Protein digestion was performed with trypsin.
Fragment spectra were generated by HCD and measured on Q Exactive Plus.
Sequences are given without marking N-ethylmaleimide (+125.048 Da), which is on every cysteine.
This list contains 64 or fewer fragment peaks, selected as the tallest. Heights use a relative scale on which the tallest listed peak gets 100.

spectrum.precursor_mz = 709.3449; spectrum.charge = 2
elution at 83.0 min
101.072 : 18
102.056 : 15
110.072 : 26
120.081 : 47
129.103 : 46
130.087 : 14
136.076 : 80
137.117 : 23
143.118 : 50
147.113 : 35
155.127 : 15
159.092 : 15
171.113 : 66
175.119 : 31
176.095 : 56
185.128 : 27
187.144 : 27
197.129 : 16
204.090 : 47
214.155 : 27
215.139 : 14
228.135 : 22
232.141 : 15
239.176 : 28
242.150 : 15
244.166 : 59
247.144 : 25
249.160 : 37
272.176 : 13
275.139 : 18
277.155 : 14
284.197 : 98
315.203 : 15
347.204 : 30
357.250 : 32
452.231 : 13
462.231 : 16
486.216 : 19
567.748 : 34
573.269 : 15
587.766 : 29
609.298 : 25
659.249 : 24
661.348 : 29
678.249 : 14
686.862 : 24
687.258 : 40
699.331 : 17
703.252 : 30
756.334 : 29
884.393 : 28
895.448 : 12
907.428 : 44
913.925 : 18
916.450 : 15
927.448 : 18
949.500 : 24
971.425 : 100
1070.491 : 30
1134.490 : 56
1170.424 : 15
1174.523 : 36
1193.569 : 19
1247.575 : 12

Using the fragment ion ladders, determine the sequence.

The 2+ precursor at m/z 709.3449 corresponds to a neutral mass of 1416.675 Da.

Starting from water plus a proton (19.018), the y series reads from the C-terminus:
y1 175.119: +156.101 = R
y3 347.204: +172.085 = a mass that would fit A + T
y4 462.231: +115.027 = D
y5 609.298: +147.067 = F
y6 756.334: +147.036 = M(+15.99)
y7 884.393: +128.059 = Q
y8 971.425: +87.032 = S
y9 1134.490: +163.065 = Y
y10 1247.575: +113.085 = L/I
Interval from the last y ion to the full peptide (MH+): 170.11 = a mass that would fit A + V, or G + L/I

Starting from a proton (1.007), the b series reads from the N-terminus:
b2 171.113: +170.106 = a mass that would fit A + V, or G + L/I
b3 284.197: +113.084 = L/I

Partial sequence: [gap 170.106]LYSQM[Oxidation]FD[gap 172.085]R. Leu and Ile weigh the same, so both are written L.

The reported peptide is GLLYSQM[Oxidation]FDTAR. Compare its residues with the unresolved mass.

- GL: calculated 170.106, observed 170.106
- TA: calculated 172.085, observed 172.085
Peptide mass: 1416.671 Da (calculated).

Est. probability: 0.99
Fragment matches: imm. Q (101.072), imm. F (120.081), imm. Y (136.076), a2 (143.118), b2 (171.113), y1 (175.119), b3 (284.197), y3 (347.204), y4 (462.231), y8++ (486.216), y9++ (567.748), y5 (609.298), y6 (756.334), y7 (884.393), y8-CH4SO (907.428), y8 (971.425), y9-CH4SO (1070.491), y9 (1134.490), y10 (1247.575)